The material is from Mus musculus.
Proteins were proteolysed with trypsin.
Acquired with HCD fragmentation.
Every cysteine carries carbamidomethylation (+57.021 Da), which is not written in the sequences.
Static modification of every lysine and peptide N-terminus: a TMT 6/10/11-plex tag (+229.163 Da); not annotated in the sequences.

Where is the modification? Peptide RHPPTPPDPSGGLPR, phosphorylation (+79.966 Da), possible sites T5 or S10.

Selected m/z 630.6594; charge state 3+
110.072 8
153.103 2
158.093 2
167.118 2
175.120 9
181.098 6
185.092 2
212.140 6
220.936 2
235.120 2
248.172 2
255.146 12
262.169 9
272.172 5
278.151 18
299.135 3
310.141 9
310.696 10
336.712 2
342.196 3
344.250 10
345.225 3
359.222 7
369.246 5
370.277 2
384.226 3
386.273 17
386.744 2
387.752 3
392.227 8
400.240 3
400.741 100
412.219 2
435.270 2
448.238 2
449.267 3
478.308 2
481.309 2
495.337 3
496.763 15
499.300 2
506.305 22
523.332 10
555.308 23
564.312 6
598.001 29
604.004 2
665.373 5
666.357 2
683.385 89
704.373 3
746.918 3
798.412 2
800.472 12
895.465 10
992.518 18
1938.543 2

T5, not S10, is consistent with y10^2 at 496.763, y7 at 683.385 and y10 at 992.518. The modification is located at T5, i.e. RHPPT[+79.9663]PPDPSGGLPR.

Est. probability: 99%
Assigned peaks: 110.072 = imm H, 158.093 = y1-17, 175.120 = y1, 185.092 = int. PS, 235.120 = int. HP, 255.146 = y2-17, 262.169 = b2^2, 272.172 = y2, 299.135 = int. PSGG, 310.141 = int. PPD, 310.696 = b3^2, 342.196 = y7^2, 359.222 = b4^2, 386.273 = b1, 400.741 = b5-98^2, 412.219 = int. PSGGL, 448.238 = y9^2, 449.267 = b6-98^2, 495.337 = a2, 496.763 = y10^2, 499.300 = y5, 506.305 = b2-17, 523.332 = b2, 555.308 = b8-98^2, 598.001 = precursor-98^3, 665.373 = y7-18, 666.357 = y7-17, 683.385 = y7, 704.373 = b12-98^2, 798.412 = y8, 800.472 = b5-98, 895.465 = y9, 992.518 = y10